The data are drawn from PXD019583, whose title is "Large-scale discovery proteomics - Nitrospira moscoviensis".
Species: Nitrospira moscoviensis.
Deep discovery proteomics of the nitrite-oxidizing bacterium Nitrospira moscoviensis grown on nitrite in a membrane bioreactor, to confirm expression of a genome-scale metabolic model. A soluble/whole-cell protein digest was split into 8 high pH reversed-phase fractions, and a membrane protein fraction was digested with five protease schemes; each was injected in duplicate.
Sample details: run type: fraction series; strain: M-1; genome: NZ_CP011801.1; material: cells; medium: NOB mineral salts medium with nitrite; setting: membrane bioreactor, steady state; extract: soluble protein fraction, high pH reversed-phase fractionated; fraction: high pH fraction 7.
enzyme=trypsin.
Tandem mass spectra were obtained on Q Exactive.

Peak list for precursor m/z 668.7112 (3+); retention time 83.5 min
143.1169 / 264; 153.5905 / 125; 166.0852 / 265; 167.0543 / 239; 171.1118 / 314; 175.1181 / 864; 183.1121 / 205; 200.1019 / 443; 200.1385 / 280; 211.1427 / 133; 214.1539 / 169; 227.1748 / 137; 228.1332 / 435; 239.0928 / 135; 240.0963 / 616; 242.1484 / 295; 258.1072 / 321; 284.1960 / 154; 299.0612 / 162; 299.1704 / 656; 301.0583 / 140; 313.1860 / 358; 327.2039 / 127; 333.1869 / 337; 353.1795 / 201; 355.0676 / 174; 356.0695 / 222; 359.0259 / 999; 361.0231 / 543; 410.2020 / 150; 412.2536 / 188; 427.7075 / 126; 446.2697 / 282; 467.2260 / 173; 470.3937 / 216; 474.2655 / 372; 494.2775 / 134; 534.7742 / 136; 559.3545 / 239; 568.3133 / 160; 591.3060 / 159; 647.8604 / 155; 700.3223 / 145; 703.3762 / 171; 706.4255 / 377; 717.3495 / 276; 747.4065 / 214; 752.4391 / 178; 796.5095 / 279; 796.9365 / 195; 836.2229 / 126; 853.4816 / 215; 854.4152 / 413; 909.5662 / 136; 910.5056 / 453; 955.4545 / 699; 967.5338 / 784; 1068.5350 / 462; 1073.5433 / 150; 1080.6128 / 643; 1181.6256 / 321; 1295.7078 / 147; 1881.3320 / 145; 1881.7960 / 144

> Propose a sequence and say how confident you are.
LGIQVAQILLTHQDLADR (confident, 99%)

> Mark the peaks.
143.12 = a(2); 171.11 = b(2); 175.12 = y(1); 284.20 = b(3); 299.17 = internal GIQ; 313.19 = internal AQI; 412.25 = b(4); 427.71 = y(7) 2+; 474.27 = y(4); 534.77 = y(9) 2+; 647.86 = y(11) 2+; 700.32 = y(6)-NH3; 703.38 = y(12)-NH3 2+; 717.35 = y(6); 747.41 = y(13) 2+; 796.94 = y(14) 2+; 854.42 = y(7); 955.45 = y(8); 1068.54 = y(9); 1181.63 = y(10)